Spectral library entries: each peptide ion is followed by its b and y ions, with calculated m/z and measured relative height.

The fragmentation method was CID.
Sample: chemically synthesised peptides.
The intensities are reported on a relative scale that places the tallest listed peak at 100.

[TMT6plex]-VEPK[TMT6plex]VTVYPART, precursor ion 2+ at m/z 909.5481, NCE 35
329.239|20.0 "b1"
444.257|17.0 "y4"
458.281|46.0 "b2"
555.334|2.0 "b3"
556.858|10.0 "b6^2"
606.392|14.0 "b7^2"
607.320|26.0 "y5"
632.385|1.0 "y9^2"
680.911|100.0 "y10^2"
687.924|29.0 "b8^2"
706.388|8.0 "y6"
736.450|20.0 "b9^2"
745.432|34.0 "y11^2"
771.968|14.0 "b10^2"
807.436|21.0 "y7"
850.019|65.0 "b11^2"
912.592|5.0 "b4"
1011.660|13.0 "b5"
1112.708|10.0 "b6"
1211.776|23.0 "b7"
1263.762|3.0 "y9"
1360.815|95.0 "y10"
1374.840|32.0 "b8"
1471.892|5.0 "b9"
1489.858|41.0 "y11"
1542.930|3.0 "b10"

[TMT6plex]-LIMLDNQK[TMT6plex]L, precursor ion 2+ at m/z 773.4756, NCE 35
343.254|97.4 "b1"
456.338|100.0 "b2"
489.360|10.3 "y2"
587.379|33.3 "b3"
617.418|7.7 "y3"
700.463|23.1 "b4"
707.928|59.0 "b8^2"
731.461|79.5 "y4"
815.490|69.2 "b5"
846.488|28.2 "y5"
929.533|7.7 "b6"
959.572|25.6 "y6"
1057.591|7.7 "b7"
1090.613|38.5 "y7"
1203.697|28.2 "y8"

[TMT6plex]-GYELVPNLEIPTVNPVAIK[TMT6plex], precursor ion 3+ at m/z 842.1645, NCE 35
287.192|1.0 "b1"
330.236|2.0 "y4^2"
376.276|26.0 "y1"
378.763|7.0 "y5^2"
435.784|6.0 "y6^2"
485.318|3.0 "y7^2"
489.360|13.0 "y2"
560.397|10.0 "y3"
579.298|3.0 "b3"
584.369|66.0 "y9^2"
640.911|13.0 "y10^2"
659.465|8.0 "y4"
692.382|10.0 "b4"
705.432|4.0 "y11^2"
756.518|46.0 "y5"
791.450|100.0 "b5"
818.995|95.0 "y13^2"
867.522|17.0 "y14^2"
870.561|63.0 "y6"
888.503|12.0 "b6"
917.056|6.0 "y15^2"
969.629|8.0 "y7"
973.598|4.0 "y16^2"
1002.546|7.0 "b7"
1038.119|7.0 "y17^2"
1070.677|5.0 "y8"
1115.630|12.0 "b8"
1119.651|2.0 "y18^2"
1167.730|63.0 "y9"
1244.672|14.0 "b9"
1280.814|3.0 "y10"
1357.756|37.0 "b10"
1454.809|4.0 "b11"
1555.857|2.0 "b12"
1654.925|2.0 "b13"
1768.968|1.0 "b14"

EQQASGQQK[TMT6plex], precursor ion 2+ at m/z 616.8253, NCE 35
258.108|5.4 "b2"
376.276|76.8 "y1"
386.167|3.6 "b3"
388.727|10.7 "y5^2"
424.245|3.6 "y6^2"
457.204|19.6 "b4"
488.275|30.3 "y7^2"
504.334|57.1 "y2"
544.236|10.7 "b5"
552.304|5.4 "y8^2"
632.393|17.9 "y3"
689.414|78.6 "y4"
729.316|5.4 "b7"
776.446|100.0 "y5"
847.484|33.9 "y6"
857.375|7.1 "b8"
975.542|7.1 "y7"

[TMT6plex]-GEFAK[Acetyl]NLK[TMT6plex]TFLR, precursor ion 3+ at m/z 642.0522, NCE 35
287.192|6.0 "b1"
288.203|4.0 "y2"
402.726|9.0 "b5^2"
416.234|25.0 "b2"
435.271|10.0 "y3"
447.292|4.0 "y5^2"
459.748|5.0 "b6^2"
503.834|12.0 "y6^2"
516.290|9.0 "b7^2"
536.319|15.0 "y4"
560.856|14.0 "y7^2"
563.303|17.0 "b3"
634.340|23.0 "b4"
645.908|2.0 "y8^2"
681.427|19.0 "y9^2"
694.919|44.0 "b8^2"
745.443|52.0 "b9^2"
754.961|59.0 "y10^2"
804.445|35.0 "b5"
818.977|94.0 "b10^2"
875.519|100.0 "b11^2"
893.577|11.0 "y5"
918.488|20.0 "b6"
1006.661|5.0 "y6"
1031.572|7.0 "b7"
1120.704|7.0 "y7"
1290.810|2.0 "y8"
1361.847|2.0 "y9"

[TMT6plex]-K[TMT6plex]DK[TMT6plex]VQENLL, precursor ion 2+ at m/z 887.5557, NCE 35
579.894|9.0 "b4^2"
587.428|9.0 "b1"
616.330|3.0 "y5"
643.924|23.0 "b5^2"
702.455|53.0 "b2"
708.445|46.0 "b6^2"
715.398|1.0 "y6"
765.466|100.0 "b7^2"
822.008|88.0 "b8^2"
1059.713|2.0 "b3"
1072.656|45.0 "y7"
1158.781|5.0 "b4"
1187.683|8.0 "y8"
1286.840|1.0 "b5"

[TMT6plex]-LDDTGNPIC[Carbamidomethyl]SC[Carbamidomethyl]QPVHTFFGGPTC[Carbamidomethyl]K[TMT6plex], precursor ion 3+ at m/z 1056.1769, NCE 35
343.254|4.0 "b1"
367.707|1.0 "y4^2"
376.276|14.0 "y1"
424.729|1.0 "y6^2"
458.281|32.0 "b2"
498.263|2.0 "y7^2"
536.306|17.0 "y2"
571.797|5.0 "y8^2"
573.308|65.0 "b3"
637.354|2.0 "y3"
674.356|10.0 "b4"
690.850|35.0 "y10^2"
731.377|9.0 "b5"
734.407|30.0 "y4"
740.384|3.0 "y11^2"
788.911|30.0 "y12^2"
791.428|36.0 "y5"
845.420|100.0 "b6"
848.450|83.0 "y6"
852.940|3.0 "y13^2"
932.955|4.0 "y14^2"
942.473|27.0 "b7"
962.448|30.0 "b15^2"
976.471|17.0 "y15^2"
995.518|78.0 "y7"
1012.972|32.0 "b16^2"
1086.506|20.0 "b17^2"
1113.029|2.0 "y17^2"
1142.587|72.0 "y8"
1160.040|44.0 "b18^2"
1161.555|33.0 "y18^2"
1188.551|19.0 "b19^2"
1215.588|21.0 "b9"
1217.062|24.0 "b20^2"
1218.577|9.0 "y19^2"
1243.634|82.0 "y9"
1247.087|7.0 "y20^2"
1265.588|1.0 "b21^2"
1297.611|98.0 "y21^2"
1302.620|12.0 "b10"
1316.112|4.0 "b22^2"
1355.125|41.0 "y22^2"
1380.693|36.0 "y10"
1396.127|10.0 "b23^2"
1412.638|13.0 "y23^2"
1462.650|13.0 "b11"
1479.762|9.0 "y11"
1576.814|28.0 "y12"
1590.709|46.0 "b12"
1687.762|4.0 "b13"
1786.830|31.0 "b14"
1951.936|2.0 "y15"

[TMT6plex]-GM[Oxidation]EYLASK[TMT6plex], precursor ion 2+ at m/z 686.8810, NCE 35
287.192|9.0 "b1"
376.276|45.0 "y1"
405.750|1.0 "y5^2"
434.227|9.0 "b2"
463.308|100.0 "y2"
470.271|1.0 "y6^2"
534.345|70.0 "y3"
563.270|55.0 "b3"
647.429|67.0 "y4"
726.333|25.0 "b4"
810.492|90.0 "y5"
839.417|55.0 "b5"
910.454|55.0 "b6"
939.535|38.0 "y6"
997.486|36.0 "b7"
1086.570|18.0 "y7"

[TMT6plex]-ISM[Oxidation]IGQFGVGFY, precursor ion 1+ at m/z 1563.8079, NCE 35
485.239|1.1 "y4"
577.322|8.6 "b3"
689.329|3.2 "y6"
690.406|17.2 "b4"
747.427|7.5 "b5"
874.409|3.2 "y8"
875.486|32.3 "b6"
987.493|4.3 "y9"
1022.554|51.6 "b7"
1079.576|34.4 "b8"
1134.529|2.1 "y10"
1178.644|100.0 "b9"
1221.561|7.5 "y11"
1235.666|33.3 "b10"
1382.734|88.2 "b11"

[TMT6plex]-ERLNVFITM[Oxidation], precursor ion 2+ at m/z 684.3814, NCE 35
267.101|18.0 "y2"
359.213|4.0 "b1"
371.724|3.0 "b4^2"
380.185|3.0 "y3"
421.258|5.0 "b5^2"
494.793|36.0 "b6^2"
515.314|3.0 "b2"
527.253|5.0 "y4"
551.335|82.0 "b7^2"
601.858|100.0 "b8^2"
626.322|1.0 "y5"
628.398|3.0 "b3"
742.441|6.0 "b4"
841.509|20.0 "b5"
988.578|30.0 "b6"
1009.550|5.0 "y8"
1101.662|57.0 "b7"
1202.709|15.0 "b8"

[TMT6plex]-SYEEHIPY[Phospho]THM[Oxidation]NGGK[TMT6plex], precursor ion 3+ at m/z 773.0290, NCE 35
317.202|2.0 "b1"
376.276|4.0 "y1"
433.297|4.0 "y2"
438.208|17.0 "b5^2"
444.732|6.0 "y6^2"
480.266|3.0 "b2"
490.319|11.0 "y3"
494.750|4.0 "b6^2"
495.255|7.0 "y7^2"
543.277|1.0 "b7^2"
604.362|23.0 "y4"
609.308|12.0 "b3"
616.770|14.0 "y8^2"
665.297|88.0 "y9^2"
715.316|6.0 "b9^2"
721.839|11.0 "y10^2"
738.351|18.0 "b4"
783.845|6.0 "b10^2"
790.368|3.0 "y11^2"
854.889|2.0 "y12^2"
857.363|12.0 "b11^2"
875.410|50.0 "b5"
888.456|6.0 "y6"
914.384|8.0 "b12^2"
942.895|2.0 "b13^2"
971.406|5.0 "b14^2"
988.494|100.0 "b6"
989.504|44.0 "y7"
1000.942|2.0 "y14^2"
1232.533|2.0 "y8"
1328.576|2.0 "b8"
1329.586|7.0 "y9"

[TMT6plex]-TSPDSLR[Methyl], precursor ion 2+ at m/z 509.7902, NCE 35
189.135|17.0 "y1"
302.219|4.0 "y2"
331.218|8.0 "b1"
389.251|94.0 "y3"
418.250|10.0 "b2"
504.278|1.0 "y4"
601.330|10.0 "y5"
630.330|100.0 "b4"
688.362|11.0 "y6"
717.362|17.0 "b5"
830.446|25.0 "b6"